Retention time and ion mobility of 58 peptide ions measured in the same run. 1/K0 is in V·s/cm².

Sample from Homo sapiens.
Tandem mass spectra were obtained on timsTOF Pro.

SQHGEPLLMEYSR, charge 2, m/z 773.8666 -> 1/K0 1.021, RT 42.6 min
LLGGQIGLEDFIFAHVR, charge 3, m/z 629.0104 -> 1/K0 0.895, RT 94.2 min
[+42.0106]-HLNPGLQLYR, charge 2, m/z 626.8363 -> 1/K0 0.962, RT 59.6 min
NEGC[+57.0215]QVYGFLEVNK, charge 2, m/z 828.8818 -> 1/K0 1.066, RT 62.3 min
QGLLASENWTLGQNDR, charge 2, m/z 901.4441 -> 1/K0 1.112, RT 64.9 min
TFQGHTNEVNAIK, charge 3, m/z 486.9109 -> 1/K0 0.778, RT 26.7 min
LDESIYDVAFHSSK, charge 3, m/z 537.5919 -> 1/K0 0.840, RT 58.0 min
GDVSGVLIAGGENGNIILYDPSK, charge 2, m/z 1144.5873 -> 1/K0 1.254, RT 80.5 min
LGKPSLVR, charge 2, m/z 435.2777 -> 1/K0 0.817, RT 23.1 min
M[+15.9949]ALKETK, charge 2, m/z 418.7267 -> 1/K0 0.780, RT 27.8 min
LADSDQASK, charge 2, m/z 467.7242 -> 1/K0 0.790, RT 0.2 min
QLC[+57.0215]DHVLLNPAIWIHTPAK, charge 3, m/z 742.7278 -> 1/K0 1.000, RT 74.7 min
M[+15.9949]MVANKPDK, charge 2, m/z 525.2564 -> 1/K0 0.853, RT 4.0 min
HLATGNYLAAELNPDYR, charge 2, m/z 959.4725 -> 1/K0 1.169, RT 57.2 min
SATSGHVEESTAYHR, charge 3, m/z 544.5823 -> 1/K0 0.839, RT 16.1 min
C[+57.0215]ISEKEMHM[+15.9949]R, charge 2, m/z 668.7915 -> 1/K0 0.940, RT 30.8 min
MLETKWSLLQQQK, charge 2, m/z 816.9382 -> 1/K0 1.103, RT 53.8 min
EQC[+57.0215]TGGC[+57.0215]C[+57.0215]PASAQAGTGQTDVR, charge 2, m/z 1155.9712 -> 1/K0 1.219, RT 28.1 min
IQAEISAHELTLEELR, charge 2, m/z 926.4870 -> 1/K0 1.176, RT 62.6 min
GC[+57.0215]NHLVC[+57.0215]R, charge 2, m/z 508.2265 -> 1/K0 0.839, RT 4.6 min
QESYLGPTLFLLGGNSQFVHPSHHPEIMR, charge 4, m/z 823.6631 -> 1/K0 1.028, RT 77.7 min
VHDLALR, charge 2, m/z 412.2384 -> 1/K0 0.790, RT 22.5 min
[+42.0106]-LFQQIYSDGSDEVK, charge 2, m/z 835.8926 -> 1/K0 1.088, RT 64.8 min
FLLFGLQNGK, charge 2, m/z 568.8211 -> 1/K0 0.883, RT 75.0 min
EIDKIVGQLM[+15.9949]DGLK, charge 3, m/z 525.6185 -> 1/K0 0.828, RT 48.3 min
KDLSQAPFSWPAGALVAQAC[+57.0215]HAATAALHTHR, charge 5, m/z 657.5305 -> 1/K0 0.906, RT 84.8 min
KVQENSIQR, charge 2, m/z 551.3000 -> 1/K0 0.863, RT 2.9 min
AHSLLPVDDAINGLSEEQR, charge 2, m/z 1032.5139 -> 1/K0 1.197, RT 66.1 min
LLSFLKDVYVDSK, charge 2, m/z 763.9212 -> 1/K0 1.044, RT 86.2 min
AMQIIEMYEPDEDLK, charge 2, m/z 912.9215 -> 1/K0 1.140, RT 73.4 min
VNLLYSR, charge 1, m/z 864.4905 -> 1/K0 1.221, RT 39.3 min
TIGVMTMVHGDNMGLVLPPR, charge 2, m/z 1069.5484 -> 1/K0 1.276, RT 77.8 min
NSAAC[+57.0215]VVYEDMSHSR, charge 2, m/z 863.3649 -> 1/K0 1.134, RT 41.8 min
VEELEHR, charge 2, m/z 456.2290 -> 1/K0 0.807, RT 8.8 min
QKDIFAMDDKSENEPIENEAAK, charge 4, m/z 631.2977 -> 1/K0 0.911, RT 45.1 min
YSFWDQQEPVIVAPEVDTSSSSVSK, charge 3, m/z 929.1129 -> 1/K0 1.012, RT 82.7 min
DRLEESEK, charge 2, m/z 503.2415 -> 1/K0 0.845, RT 2.3 min
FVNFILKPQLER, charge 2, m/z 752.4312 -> 1/K0 1.087, RT 64.8 min
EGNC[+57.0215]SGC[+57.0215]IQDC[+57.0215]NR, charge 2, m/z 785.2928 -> 1/K0 0.990, RT 18.5 min
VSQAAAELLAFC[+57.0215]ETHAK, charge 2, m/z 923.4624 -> 1/K0 1.240, RT 59.1 min
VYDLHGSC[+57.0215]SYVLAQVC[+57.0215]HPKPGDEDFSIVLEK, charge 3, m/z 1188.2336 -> 1/K0 1.263, RT 72.7 min
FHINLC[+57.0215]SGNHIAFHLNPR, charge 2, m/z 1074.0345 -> 1/K0 1.312, RT 55.9 min
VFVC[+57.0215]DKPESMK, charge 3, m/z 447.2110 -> 1/K0 0.776, RT 30.5 min
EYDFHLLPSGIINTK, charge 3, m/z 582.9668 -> 1/K0 0.834, RT 75.9 min
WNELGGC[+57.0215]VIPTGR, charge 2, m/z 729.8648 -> 1/K0 1.037, RT 58.2 min
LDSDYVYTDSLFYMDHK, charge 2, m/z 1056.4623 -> 1/K0 1.242, RT 72.7 min
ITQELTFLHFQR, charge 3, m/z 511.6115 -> 1/K0 0.825, RT 63.2 min
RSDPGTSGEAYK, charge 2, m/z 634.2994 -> 1/K0 0.892, RT 11.0 min
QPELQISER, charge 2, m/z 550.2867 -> 1/K0 0.883, RT 34.9 min
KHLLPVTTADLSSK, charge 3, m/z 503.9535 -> 1/K0 0.783, RT 39.4 min
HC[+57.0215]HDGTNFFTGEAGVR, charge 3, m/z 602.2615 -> 1/K0 0.878, RT 36.4 min
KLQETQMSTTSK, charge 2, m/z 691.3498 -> 1/K0 0.955, RT 15.9 min
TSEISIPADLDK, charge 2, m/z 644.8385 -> 1/K0 0.953, RT 54.6 min
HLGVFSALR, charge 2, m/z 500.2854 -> 1/K0 0.867, RT 44.7 min
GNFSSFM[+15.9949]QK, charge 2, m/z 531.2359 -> 1/K0 0.850, RT 29.1 min
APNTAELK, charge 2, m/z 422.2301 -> 1/K0 0.758, RT 17.7 min
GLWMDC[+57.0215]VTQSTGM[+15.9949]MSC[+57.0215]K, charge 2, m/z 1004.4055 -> 1/K0 1.179, RT 62.1 min
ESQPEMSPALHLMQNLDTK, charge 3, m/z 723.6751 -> 1/K0 0.895, RT 67.9 min